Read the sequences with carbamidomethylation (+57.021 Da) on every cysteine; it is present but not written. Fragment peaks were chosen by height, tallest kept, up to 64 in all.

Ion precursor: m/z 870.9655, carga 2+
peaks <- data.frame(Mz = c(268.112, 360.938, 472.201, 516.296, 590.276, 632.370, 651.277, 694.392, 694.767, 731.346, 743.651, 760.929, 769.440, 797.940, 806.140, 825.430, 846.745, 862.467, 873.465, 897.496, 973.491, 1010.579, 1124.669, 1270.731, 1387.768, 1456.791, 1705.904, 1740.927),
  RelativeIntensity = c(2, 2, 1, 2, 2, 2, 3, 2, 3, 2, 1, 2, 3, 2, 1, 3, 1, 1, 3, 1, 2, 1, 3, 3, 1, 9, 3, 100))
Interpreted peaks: {"y5": 632.370, "y6": 769.440, "y7": 897.496, "y8": 1010.579, "y10": 1270.731, "y12": 1456.791, "b6": 731.346, "prec-NH3++": 862.467, "prec": 1740.927}
Top hit: FHADFLLQHVK(hib)GSR [35%]; else anything else [65%]
Measured neutral mass: 1739.916 Da

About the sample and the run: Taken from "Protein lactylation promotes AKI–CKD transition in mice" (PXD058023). Taxonomy: Mus musculus. Sample details: material: kidney. Digestion enzyme: trypsin. The spectra were recorded on timsTOF Pro. Fragments with a clear isotope pattern were recalculated as singly charged ions.